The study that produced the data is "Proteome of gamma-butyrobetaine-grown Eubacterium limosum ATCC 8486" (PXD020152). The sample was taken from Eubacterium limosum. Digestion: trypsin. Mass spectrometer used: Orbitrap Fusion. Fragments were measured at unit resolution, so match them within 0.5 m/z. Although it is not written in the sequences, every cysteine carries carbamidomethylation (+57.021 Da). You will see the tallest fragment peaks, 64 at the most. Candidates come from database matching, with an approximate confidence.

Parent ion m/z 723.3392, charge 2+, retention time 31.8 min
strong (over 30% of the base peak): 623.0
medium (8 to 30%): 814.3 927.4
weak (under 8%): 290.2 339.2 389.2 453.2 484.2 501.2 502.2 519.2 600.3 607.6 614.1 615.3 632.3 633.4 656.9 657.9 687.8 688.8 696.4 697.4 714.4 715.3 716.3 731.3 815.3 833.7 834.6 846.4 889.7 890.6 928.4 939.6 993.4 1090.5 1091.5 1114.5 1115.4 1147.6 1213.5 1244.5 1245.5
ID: SNPGYIVDFYDR, probability 99%
Modifications: none | Calculated mass: 1444.6623 Da | Matched intensity: 78% | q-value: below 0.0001 | Neutral mass: 1444.664 Da
What each peak is: 453.2 (y3), 502.2 (b5-17), 519.2 (b5), 600.3 (y4), 615.3 (b6-17), 623.0 (y10^2), 632.3 (b6), 633.4 (b6 isotope), 715.3 (y5), 716.3 (y5 isotope), 731.3 (b7), 814.3 (y6), 815.3 (y6 isotope), 927.4 (y7), 928.4 (y7 isotope), 993.4 (b9), 1090.5 (y8), 1091.5 (y8 isotope), 1244.5 (y10), 1245.5 (y10 isotope)